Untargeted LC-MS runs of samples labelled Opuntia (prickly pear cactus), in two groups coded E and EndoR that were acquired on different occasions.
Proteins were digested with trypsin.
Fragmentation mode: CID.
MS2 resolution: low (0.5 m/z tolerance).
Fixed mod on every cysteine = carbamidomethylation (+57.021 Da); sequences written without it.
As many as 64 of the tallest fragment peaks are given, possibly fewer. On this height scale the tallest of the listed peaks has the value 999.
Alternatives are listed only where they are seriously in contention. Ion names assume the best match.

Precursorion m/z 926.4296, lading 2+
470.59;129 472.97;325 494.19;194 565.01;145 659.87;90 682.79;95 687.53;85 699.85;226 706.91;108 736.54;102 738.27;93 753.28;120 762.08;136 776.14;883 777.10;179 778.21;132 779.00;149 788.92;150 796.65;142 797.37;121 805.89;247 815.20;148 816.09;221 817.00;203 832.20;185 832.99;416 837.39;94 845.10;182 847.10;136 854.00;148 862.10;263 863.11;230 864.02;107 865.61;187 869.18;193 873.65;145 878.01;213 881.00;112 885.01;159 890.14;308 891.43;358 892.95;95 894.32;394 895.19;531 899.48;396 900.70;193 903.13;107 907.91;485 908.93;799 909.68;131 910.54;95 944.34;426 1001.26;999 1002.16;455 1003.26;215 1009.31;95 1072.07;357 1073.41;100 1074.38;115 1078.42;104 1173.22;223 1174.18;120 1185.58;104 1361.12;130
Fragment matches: 1001.26 is y10, 776.14 is y7, 907.91 is b11, 1002.16 is y10 M+1, 944.34 is y9, 1072.07 is y11, 472.97 is b6-H2O, 890.14 is b11-H2O, 1173.22 is b14 or y12, 494.19 is y4, 832.20 is y18^2, 777.10 is y7 M+1, 565.01 is y5, 762.08 is b9-H2O, 847.10 is y8
Shortlist:
* TSGSGTSTTAGPAPNATAM(+15.99)R (90%)
Mods: oxidation on M19
Chemical formula: C72H122N24O31S
Calculated monoisotopic mass: 1850.8429 Da
Matched intensity: 37%
Backbone bonds with an ion: 8 of 19
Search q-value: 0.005
Measured neutral mass: 1850.845 Da
Residues the ladder does not order: T1-S2, G3-T9, P14-N15, T17-R20